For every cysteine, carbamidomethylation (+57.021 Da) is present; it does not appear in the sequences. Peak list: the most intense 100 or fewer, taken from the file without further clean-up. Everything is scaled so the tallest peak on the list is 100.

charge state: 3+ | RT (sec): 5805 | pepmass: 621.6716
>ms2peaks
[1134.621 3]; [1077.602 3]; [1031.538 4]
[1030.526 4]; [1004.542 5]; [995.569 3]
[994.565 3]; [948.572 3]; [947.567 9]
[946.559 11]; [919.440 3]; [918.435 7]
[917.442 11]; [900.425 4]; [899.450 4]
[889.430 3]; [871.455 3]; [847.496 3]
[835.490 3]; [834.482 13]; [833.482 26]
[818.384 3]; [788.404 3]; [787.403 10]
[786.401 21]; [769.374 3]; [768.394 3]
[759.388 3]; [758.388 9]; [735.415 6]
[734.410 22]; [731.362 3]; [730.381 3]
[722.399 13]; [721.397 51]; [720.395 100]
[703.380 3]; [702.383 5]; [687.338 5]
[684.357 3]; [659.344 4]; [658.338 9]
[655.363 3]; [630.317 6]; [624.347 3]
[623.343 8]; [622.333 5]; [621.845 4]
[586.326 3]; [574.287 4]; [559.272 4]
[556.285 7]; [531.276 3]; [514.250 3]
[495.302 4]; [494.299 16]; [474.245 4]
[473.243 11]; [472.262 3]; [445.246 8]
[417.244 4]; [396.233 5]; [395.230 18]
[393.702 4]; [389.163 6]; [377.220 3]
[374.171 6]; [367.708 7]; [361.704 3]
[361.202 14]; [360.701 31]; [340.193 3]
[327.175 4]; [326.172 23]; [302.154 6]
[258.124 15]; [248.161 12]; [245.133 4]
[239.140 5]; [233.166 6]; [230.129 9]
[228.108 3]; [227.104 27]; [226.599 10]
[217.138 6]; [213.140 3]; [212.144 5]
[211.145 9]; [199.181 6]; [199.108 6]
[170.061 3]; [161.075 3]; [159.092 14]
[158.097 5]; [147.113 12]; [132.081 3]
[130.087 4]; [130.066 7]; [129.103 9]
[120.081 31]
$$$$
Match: WAMLGVAGMLLPEVFTK
ID confidence: almost certain, 99%
Modifications: none | Elemental formula: C88H139N19O21S2 | Calculated monoisotopic mass: 1861.9834 Da | Share of listed intensity explained: 76% | Bond coverage: 14 of 16 | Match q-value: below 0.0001 | From protein: Chlorophyll a-b binding protein 4, chloroplastic (LHCA4, P27521) | Position in protein: 102-118 | Taxon: Arabidopsis thaliana | Stretches of unproven order: W1-A2, L4-G5
Annotation: 120.081 imm(F) | 129.103 y(1)-H2O | 130.087 y(1)-NH3 | 147.113 y(1) | 159.092 imm(W) | 199.108 int(PE-CO) | 211.145 int(LP) | 217.138 int(ML-CO) | 227.104 int(PE) | 228.108 int(PE) M+1 | 230.129 a(2) | 239.140 y(4)-NH3++ | 245.133 int(ML) | 248.161 y(2) | 258.124 b(2) | 302.154 int(MLG) | 326.172 int(PEV) | 327.175 int(PEV) M+1 | 360.701 y(6)++ | 361.202 y(6)++ M+1 | 361.704 y(6)++ M+2 | 377.220 y(3)-H2O | 389.163 b(3) | 395.230 y(3) | 396.233 y(3) M+1 | 417.244 y(7)++ | 473.243 int(PEVF) | 474.245 int(PEVF) M+1 | 494.299 y(4) | 495.302 y(4) M+1 | 531.276 a(5) | 559.272 b(5) | 574.287 int(PEVFT) | 623.343 y(5) | 624.347 y(5) M+1 | 658.338 b(6) | 659.344 b(6) M+1 | 702.383 y(6)-H2O | 703.380 y(6)-H2O M+1 | 720.395 y(6) | 721.397 y(6) M+1 | 722.399 y(6) M+2 | 768.394 b(8)-H2O | 786.401 b(8) | 787.403 b(8) M+1 | 788.404 b(8) M+2 | 833.482 y(7) | 834.482 y(7) M+1 | 835.490 y(7) M+2 | 917.442 b(9) | 946.559 y(8) | 947.567 y(8) M+1 | 948.572 y(8) M+2 | 1030.526 b(10) | 1031.538 b(10) M+1 | 1077.602 y(9) | 1134.621 y(10)

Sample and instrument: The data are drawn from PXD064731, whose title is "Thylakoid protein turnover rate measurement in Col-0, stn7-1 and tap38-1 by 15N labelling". The sample was prepared from Arabidopsis thaliana. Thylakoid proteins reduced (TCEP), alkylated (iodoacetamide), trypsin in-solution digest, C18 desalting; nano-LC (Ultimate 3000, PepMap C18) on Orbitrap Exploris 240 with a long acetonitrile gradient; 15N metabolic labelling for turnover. Experimental condition: strain: Col-0; genotype: wild type; treatment: 15N metabolic labelling. Proteolytic enzyme: trypsin. The instrument in this experiment was Orbitrap Exploris 240; ions were fragmented by HCD.